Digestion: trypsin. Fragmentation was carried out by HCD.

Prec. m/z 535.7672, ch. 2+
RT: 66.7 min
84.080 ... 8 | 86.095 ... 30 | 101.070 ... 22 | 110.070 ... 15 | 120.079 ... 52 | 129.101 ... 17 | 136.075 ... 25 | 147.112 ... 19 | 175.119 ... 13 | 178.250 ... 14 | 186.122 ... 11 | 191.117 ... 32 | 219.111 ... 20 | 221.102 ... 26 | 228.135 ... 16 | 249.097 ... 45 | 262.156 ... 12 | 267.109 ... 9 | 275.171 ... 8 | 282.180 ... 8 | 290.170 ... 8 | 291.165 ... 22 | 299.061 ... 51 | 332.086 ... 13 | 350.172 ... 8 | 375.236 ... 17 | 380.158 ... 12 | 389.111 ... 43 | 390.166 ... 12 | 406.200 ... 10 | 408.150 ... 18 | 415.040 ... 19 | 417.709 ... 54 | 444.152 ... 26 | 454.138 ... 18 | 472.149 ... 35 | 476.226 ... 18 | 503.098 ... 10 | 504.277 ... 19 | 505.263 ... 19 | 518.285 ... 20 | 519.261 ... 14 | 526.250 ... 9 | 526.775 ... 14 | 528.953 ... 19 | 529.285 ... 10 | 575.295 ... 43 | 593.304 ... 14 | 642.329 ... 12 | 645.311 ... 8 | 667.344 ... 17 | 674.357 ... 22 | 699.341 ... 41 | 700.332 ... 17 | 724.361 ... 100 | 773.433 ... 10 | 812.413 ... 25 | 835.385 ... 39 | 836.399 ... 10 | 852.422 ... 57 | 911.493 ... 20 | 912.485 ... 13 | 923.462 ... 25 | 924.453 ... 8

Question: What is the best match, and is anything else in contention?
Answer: FAQGYELSR
Conf.: 0.99

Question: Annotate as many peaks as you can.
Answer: y6 at 724.361, y7 at 852.422, y7-H2O^2 at 417.709, Imm-F at 120.079, y7-NH3 at 835.385, a2 at 191.117, Imm-L/I at 86.095, y8 at 923.462, Imm-Y at 136.075, Imm-Q at 101.070, b2 at 219.111, y4 at 504.277, y3 at 375.236, y5 at 667.344, y1 at 175.119, y2 at 262.156, int. YEL at 406.200